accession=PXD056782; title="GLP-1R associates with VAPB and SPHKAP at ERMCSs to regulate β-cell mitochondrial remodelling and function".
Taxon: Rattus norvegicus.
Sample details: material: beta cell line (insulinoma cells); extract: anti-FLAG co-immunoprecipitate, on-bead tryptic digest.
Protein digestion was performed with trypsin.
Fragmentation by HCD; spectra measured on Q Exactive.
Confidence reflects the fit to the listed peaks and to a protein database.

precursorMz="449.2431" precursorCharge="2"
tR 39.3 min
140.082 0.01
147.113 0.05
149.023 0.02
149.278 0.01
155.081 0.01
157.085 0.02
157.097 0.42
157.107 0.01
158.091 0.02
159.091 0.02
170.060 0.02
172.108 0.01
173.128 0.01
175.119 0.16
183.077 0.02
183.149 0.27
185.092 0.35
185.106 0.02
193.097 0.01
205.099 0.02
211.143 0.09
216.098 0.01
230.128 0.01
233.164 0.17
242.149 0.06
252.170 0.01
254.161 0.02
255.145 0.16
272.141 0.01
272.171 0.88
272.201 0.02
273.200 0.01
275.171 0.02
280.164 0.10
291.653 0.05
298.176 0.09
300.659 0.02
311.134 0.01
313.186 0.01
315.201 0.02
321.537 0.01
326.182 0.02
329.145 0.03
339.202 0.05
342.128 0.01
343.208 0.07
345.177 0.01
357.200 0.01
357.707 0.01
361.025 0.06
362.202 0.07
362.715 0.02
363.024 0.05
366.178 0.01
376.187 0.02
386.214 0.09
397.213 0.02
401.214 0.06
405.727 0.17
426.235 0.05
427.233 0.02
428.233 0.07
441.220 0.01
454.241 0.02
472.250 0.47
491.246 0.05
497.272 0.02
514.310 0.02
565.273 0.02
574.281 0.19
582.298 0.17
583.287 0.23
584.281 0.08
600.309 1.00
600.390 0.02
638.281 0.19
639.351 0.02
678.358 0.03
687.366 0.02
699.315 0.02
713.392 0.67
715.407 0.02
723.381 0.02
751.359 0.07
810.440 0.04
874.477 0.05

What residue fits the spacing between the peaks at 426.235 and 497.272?
The gap equals 71.037 and corresponds to alanine (A), which has a residue mass of 71.037.

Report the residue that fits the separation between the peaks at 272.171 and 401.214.
It works out to 129.043, which fits glutamate (E) (residue mass 129.043).

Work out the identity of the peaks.
  600.309 y5
  272.171 y2
  713.392 y6
  472.250 y4
  157.097 a2
  185.092 b2
  183.149 int PI-CO
  583.287 y5-NH3
  405.727 y7 2+
  582.298 y5-H2O
  255.145 y2-NH3
  175.119 y1
  280.164 b3-H2O
  211.143 int PI
  298.176 b3
  242.149 int IQ
  401.214 y3
  339.202 int PIQ
  426.235 b4
  291.653 y5-H2O 2+
  810.440 y7
  329.145 int QAE
  397.213 y7-NH3 2+
  254.161 y2-H2O
  454.241 y4-H2O
  497.272 b5
  300.659 y5 2+
  158.091 y1-NH3
  313.186 int IQA
  311.134 int QAE-H2O
  157.107 y1-H2O
  357.200 y6 2+

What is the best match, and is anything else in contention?
SPIQAEPR
Estimated probability: 99%
Next best: none found

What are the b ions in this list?
b2, b3, b4 and b5.